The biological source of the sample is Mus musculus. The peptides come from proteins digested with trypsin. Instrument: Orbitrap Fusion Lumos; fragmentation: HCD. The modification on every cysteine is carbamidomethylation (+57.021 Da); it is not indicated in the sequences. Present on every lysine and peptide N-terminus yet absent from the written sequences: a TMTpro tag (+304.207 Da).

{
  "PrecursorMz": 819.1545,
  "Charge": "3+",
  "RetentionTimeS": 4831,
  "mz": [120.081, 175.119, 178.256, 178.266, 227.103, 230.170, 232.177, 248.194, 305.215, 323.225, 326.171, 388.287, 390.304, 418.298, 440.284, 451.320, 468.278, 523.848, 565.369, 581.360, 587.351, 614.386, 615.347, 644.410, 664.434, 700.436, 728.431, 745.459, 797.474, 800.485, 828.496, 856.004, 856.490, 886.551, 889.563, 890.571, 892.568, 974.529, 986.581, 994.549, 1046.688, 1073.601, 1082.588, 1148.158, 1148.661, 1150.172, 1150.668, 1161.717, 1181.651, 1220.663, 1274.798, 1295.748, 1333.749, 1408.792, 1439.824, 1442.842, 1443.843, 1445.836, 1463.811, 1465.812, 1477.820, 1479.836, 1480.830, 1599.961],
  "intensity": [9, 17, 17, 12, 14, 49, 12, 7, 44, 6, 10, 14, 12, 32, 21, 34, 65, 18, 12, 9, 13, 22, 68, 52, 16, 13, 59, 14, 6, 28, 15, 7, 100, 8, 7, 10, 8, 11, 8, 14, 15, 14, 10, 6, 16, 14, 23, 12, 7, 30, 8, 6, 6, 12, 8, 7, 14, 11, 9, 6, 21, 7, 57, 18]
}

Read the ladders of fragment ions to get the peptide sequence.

The precursor at m/z 819.1545 with charge 3+ has a neutral mass of 2454.442 Da.

y series | from C-terminus | start H2O + H+ (19.018):
y1 451.320: +432.302 = K(+304.21)
y2 614.386: +163.066 = Y
y3 1046.688: +432.302 = K(+304.21)
y4 1161.717: +115.029 = D
y5 1274.798: +113.081 = L/I
y? 1599.961: +325.163 = unidentified residues
The whole peptide (MH+) lies 855.49 above the last y ion, matching unidentified residues

b series, N-terminal residue first, counted from a proton (1.007):
b1 468.278: +467.271 = Y with the terminal +304.21
b2 615.347: +147.069 = F
b3 728.431: +113.084 = L/I
b4 856.490: +128.059 = Q
b6 1082.588: +226.098 = a gap, perhaps E + P
b7 1181.651: +99.063 = V

That gives YFLQ{226.098}VLDKYK; these steps do not settle the rest. L stands for leucine or isoleucine, which have the same mass.

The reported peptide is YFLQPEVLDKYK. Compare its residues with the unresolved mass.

The gap of 226.098 is PE, calculated 226.095.
The peptide's calculated mass is 2454.434 Da.

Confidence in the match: firm
Fragment ions:
- F immonium, 120.081
- internal-PE, 227.103
- cleaved tag, 305.215
- internal-PEV, 326.171
- a1, 440.284
- y1, 451.320
- b1, 468.278
- y3(2+), 523.848
- y4(2+), 581.360
- a2, 587.351
- y2, 614.386
- b2, 615.347
- a3, 700.436
- b3, 728.431
- y8(2+), 800.485
- a4, 828.496
- y9-17(2+), 856.004
- b4, 856.490
- internal-PEVLDK, 986.581
- b11-17(2+), 994.549
- y3, 1046.688
- b6, 1082.588
- y4, 1161.717
- b7, 1181.651
- y5, 1274.798
- y8, 1599.961